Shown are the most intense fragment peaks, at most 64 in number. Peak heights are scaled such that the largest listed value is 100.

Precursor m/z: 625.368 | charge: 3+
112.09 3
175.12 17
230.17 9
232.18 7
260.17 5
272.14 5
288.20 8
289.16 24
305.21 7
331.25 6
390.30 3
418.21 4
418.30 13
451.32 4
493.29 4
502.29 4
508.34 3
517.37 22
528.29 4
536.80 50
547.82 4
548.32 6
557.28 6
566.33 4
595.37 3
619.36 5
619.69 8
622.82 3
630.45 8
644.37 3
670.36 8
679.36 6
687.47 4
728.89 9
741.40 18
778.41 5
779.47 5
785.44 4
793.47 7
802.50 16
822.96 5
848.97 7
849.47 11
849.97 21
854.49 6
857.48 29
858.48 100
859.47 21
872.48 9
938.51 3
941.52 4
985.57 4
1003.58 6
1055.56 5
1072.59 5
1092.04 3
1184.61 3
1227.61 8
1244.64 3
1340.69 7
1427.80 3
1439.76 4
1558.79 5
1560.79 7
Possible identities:
1) (+304.21)-LVLGDNSLAIRENR	confident
PTMs: a TMTpro tag on the N-terminus
Molecular formula: C74[13C]7H141N23[15N]2O25
Theoretical neutral mass: 1873.0706 Da
Source protein: Aspartate aminotransferase, cytoplasmic (Got1, P05201)
Taxon: Mus musculus
Peak assignments: 112.09 = imm. R-NH3, 175.12 = y1, 272.14 = y2-NH3, 289.16 = y2, 305.21 = intact tag, 390.30 = a1, 418.21 = y3, 418.30 = b1, 517.37 = b2, 528.29 = y9-NH3 2+, 536.80 = y9 2+, 557.28 = y4-NH3, 619.36 = parent-H2O 3+, 619.69 = parent-NH3 3+, 622.82 = y11 2+, 630.45 = b3, 670.36 = y5-NH3, 679.36 = y12 2+, 687.47 = b4, 728.89 = y13 2+, 741.40 = y6-NH3, 793.47 = b12 2+, 802.50 = b5, 854.49 = y7-NH3, 941.52 = y8-NH3, 985.57 = b7-H2O, 1003.58 = b7, 1055.56 = y9-NH3, 1072.59 = y9, 1227.61 = y11-NH3, 1244.64 = y11, 1340.69 = y12-NH3, 1439.76 = y13-NH3

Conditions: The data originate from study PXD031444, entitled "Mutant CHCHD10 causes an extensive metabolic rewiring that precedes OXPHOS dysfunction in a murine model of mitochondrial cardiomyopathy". The sample was sourced from Mus musculus. The sample: material: heart. enzyme=trypsin. Acquisition: HCD on Orbitrap Fusion Lumos.